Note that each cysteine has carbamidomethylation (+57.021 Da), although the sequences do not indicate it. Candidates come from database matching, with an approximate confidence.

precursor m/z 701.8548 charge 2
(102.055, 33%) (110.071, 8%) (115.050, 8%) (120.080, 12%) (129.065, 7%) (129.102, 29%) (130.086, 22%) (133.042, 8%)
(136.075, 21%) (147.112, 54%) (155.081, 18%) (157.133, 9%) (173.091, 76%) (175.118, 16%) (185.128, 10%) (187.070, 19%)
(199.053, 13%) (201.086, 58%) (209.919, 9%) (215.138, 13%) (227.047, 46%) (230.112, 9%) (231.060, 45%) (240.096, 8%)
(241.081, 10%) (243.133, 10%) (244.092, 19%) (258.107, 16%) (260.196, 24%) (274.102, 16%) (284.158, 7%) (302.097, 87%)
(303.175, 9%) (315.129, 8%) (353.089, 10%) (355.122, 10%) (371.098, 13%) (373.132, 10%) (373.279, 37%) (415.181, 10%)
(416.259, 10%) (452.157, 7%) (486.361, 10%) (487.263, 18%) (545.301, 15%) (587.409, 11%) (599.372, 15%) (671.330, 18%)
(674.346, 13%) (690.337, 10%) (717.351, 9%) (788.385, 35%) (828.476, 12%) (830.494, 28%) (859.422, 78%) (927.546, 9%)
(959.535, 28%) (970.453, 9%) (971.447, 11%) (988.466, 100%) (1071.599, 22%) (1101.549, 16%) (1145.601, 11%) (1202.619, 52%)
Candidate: AEGGEEENTILIK
Confidence in the match: 0.99
Chemical formula: C59H99N15O24
Precursor error: -2.6 ppm
Intensity explained: 40%
Cleavages seen: 10 of 12
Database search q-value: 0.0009
Protein: Radial spoke head protein 9 homolog (LOC116301125, A0A6P8IGX5)
Marked peaks:
- immonium E, 102.055
- y(1)-H2O, 129.102
- y(1)-NH3, 130.086
- y(1), 147.112
- a(2), 173.091
- b(2), 201.086
- a(3), 230.112
- b(3)-H2O, 240.096
- internal-EGG, 244.092
- b(3), 258.107
- y(2), 260.196
- b(4), 315.129
- internal-EEN-H2O, 355.122
- internal-EEN, 373.132
- y(3), 373.279
- y(4), 486.361
- y(5), 587.409
- y(7), 830.494
- y(8), 959.535
- y(10), 1145.601
- y(11), 1202.619

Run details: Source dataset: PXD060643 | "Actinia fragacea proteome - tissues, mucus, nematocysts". The sample was sourced from Actinia fragacea. The digesting enzyme was trypsin. Precursors were fragmented using HCD; instrument: Q Exactive HF.